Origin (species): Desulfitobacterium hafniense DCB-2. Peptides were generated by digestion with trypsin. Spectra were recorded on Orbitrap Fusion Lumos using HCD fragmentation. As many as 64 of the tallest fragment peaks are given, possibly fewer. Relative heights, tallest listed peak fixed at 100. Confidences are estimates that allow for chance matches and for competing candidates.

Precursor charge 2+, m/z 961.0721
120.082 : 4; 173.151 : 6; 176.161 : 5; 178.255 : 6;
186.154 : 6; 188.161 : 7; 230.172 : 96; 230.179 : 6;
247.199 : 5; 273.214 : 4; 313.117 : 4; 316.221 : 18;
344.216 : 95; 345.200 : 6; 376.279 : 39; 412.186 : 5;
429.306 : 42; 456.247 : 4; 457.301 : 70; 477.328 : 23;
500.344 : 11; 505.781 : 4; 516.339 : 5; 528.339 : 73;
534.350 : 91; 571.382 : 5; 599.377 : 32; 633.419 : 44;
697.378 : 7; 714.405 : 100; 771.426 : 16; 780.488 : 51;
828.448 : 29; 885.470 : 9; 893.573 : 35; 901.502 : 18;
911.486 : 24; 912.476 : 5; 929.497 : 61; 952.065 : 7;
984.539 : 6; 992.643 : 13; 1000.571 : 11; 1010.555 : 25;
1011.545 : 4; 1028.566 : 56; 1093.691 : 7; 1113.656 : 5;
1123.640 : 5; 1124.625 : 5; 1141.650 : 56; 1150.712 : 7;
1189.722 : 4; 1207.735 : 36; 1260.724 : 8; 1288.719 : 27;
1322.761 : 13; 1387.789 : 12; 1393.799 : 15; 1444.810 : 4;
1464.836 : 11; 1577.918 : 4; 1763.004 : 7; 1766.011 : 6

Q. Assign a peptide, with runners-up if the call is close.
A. [+229.1629]-NLAADGGTVLFVGTK[+229.1629] 0.99

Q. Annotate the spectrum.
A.
- 120.082: immonium F
- 230.172: whole tag
- 316.221: a1
- 344.216: b1
- 376.279: y1
- 429.306: a2
- 457.301: b2
- 477.328: y2
- 500.344: a3
- 516.339: y3-H2O
- 528.339: b3
- 534.350: y3
- 571.382: a4
- 599.377: b4
- 633.419: y4
- 697.378: b5-NH3
- 714.405: b5
- 771.426: b6
- 780.488: y5
- 828.448: b7
- 893.573: y6
- 901.502: a8
- 911.486: b8-H2O
- 912.476: b8-NH3
- 929.497: b8
- 952.065: parent-H2O 2+
- 992.643: y7
- 1000.571: a9
- 1010.555: b9-H2O
- 1011.545: b9-NH3
- 1028.566: b9
- 1093.691: y8
- 1113.656: a10
- 1123.640: b10-H2O
- 1124.625: b10-NH3
- 1141.650: b10
- 1150.712: y9
- 1189.722: y10-H2O
- 1207.735: y10
- 1260.724: a11
- 1288.719: b11
- 1322.761: y11
- 1387.789: b12
- 1393.799: y12
- 1444.810: b13
- 1464.836: y13
- 1577.918: y14